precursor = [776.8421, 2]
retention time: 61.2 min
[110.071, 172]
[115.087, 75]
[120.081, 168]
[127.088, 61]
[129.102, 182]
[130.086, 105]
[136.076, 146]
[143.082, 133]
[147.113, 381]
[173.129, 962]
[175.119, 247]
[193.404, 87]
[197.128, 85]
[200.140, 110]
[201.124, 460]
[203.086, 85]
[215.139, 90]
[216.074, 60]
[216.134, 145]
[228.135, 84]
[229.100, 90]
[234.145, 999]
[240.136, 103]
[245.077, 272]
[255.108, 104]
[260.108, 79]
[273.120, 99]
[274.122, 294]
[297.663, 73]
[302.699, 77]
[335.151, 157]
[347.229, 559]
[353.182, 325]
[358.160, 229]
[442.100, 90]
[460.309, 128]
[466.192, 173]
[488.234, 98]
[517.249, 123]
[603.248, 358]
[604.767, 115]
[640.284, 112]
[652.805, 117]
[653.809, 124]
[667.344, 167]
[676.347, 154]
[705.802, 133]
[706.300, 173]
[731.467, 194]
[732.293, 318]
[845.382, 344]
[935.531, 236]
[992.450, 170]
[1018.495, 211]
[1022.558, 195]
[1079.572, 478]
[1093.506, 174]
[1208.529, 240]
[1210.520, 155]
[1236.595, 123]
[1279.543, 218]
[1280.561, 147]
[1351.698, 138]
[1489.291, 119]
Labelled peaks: 110.071 is immonium H, 115.087 is a2, 120.081 is immonium F, 143.082 is b2, 175.119 is y1, 274.122 is b3, 335.151 is y2, 466.192 is y3, 603.248 is y4, 604.767 is y9 2+, 640.284 is y10 2+, 705.802 is y11 2+, 706.300 is y11 2+ 13C, 732.293 is y5, 845.382 is y6, 992.450 is y7, 1093.506 is y8, 1208.529 is y9, 1279.543 is y10
Leading candidate: AAMADTFLEHMC[+57.0215]R
ID confidence: high, 99%
PTMs: carbamidomethylation on C12
Elemental formula: C64H101N19O20S3
Calculated monoisotopic mass: 1551.6632 Da
Protein: Pyruvate kinase PKM (Pkm, P52480)
Protein positions: 20-32
Species: Mus musculus
Termini: one end was not made by the enzyme

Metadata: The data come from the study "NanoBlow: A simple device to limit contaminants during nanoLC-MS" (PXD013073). This one is from Mus musculus. Proteolysis was carried out with trypsin. Precursors were fragmented using HCD; instrument: Q Exactive.